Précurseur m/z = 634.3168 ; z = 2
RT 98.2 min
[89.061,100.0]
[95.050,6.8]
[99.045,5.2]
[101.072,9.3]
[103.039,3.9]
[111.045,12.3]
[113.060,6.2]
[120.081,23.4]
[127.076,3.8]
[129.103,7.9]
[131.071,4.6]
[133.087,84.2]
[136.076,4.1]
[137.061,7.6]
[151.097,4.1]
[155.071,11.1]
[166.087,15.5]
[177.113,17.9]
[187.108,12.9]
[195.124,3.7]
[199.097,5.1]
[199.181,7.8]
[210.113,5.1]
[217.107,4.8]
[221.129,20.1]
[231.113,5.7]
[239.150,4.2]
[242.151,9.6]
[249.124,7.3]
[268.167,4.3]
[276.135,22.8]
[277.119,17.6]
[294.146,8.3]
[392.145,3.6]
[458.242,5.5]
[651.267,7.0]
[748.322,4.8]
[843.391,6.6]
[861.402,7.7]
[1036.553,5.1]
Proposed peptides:
1. TFEDTGPLLQF: 0.99
Modified residues: none
Calculated mass: 1266.6132 Da
Error: +4.6 ppm
Matched intensity: 32%
Bond coverage: 6 of 10
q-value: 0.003
Protein: Ribosomal RNA processing protein 1 homolog B (RRP1B, Q14684)
Residues: 288-298
Taxon: Homo sapiens
Precursor neutral mass: 1266.619 Da
Assigned peaks: y1+ 166.087, y2+ 294.146, b2+ 249.124, b6+ 651.267, b7+ 748.322, b8+ 861.402, y2-H2O+ 276.135, y2-NH3+ 277.119, b2-H2O+ 231.113, b8-H2O+ 843.391, a2+ 221.129, int(GPL) 268.167, int(FED) 392.145, Imm-Q 101.072, Imm-F 120.081

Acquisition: The sample was taken from Homo sapiens. No protease was used to prepare these peptides. Instrument for these spectra: orbitrap.